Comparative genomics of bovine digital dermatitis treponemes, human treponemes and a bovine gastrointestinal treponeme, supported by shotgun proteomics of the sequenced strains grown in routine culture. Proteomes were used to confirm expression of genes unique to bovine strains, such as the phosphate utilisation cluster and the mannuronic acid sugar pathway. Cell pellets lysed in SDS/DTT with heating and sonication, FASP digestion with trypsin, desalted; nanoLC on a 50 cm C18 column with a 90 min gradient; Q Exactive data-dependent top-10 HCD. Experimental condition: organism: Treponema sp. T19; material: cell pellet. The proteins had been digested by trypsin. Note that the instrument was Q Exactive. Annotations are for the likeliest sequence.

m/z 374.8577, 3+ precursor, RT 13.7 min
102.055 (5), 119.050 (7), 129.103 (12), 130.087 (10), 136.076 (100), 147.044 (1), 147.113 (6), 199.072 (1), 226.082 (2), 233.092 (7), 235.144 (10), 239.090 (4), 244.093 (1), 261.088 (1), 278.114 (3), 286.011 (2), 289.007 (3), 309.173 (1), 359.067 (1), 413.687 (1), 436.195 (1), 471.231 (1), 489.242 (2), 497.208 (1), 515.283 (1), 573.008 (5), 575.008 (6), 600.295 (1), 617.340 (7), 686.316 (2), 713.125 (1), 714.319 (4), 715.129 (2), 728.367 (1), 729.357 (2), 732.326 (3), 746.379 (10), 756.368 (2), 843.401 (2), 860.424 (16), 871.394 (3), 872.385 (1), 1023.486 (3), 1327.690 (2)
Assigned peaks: 147.11: y_1, 617.34: y_5, 309.17: y_5 2+, 746.38: y_6, 860.42: y_7, 1023.49: y_8, 129.10: y_1-H2O, 130.09: y_1-NH3, 728.37: y_6-H2O, 729.36: y_6-NH3, 843.40: y_7-NH3, 235.14: a_2, 226.08: int NE-H2O, 244.09: int NE, 278.11: int YN, 471.23: int ENRA, 102.06: imm E, 136.08: imm Y
Likeliest peptide: VYNENRAEK - confident
Mods: none
Molecular formula: C47H75N15O17
Calculated monoisotopic mass: 1121.5465 Da
Mass error: +4.2 ppm
Observed mass: 1121.551 Da